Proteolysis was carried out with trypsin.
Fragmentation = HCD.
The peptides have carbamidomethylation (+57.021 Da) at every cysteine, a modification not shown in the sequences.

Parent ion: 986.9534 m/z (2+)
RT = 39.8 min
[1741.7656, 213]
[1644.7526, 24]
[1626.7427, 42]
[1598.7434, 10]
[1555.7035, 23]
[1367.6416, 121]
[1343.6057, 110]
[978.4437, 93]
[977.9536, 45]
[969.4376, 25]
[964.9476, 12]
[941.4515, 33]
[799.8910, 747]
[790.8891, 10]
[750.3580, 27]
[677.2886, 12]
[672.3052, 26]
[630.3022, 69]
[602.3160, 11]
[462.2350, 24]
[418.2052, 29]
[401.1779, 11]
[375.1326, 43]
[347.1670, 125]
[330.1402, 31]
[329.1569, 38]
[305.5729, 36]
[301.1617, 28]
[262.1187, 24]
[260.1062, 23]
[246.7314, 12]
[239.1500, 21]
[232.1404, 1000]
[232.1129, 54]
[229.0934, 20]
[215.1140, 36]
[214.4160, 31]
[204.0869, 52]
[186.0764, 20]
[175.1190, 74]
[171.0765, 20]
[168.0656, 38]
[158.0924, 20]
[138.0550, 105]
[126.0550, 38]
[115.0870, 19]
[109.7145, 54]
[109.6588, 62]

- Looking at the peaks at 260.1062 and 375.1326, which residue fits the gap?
  The distance between the peaks is 115.0264, which fits the residue mass of aspartate (D), 115.0269.

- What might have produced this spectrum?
  CVDVRPGYCYTALAN(+0.98)GR [0.99]

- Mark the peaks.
  175.1190 is y1 +R, 232.1404 is y2 +G, 347.1670 is y3 +N(+0.98), 418.2052 is y4 +A, 1343.6057 is y12, 672.3052 is y12²⁺, 750.3580 is y13²⁺ +R, 799.8910 is y14²⁺ +V, 260.1062 is b2 +CV, 375.1326 is b3 +D, 630.3022 is b5 +VR, 1555.7035 is b13, 1626.7427 is b14 +A, 1741.7656 is b15 +N(+0.98), 158.0924 is y1-NH3, 215.1140 is y2-NH3, 329.1569 is y3-H2O, 330.1402 is y3-NH3, 401.1779 is y4-NH3, 790.8891 is y14-H2O²⁺, 677.2886 is b11-H2O²⁺, 232.1129 is a2, 1598.7434 is a14, 977.9536 is precursor-H2O²⁺, 978.4437 is precursor-NH3²⁺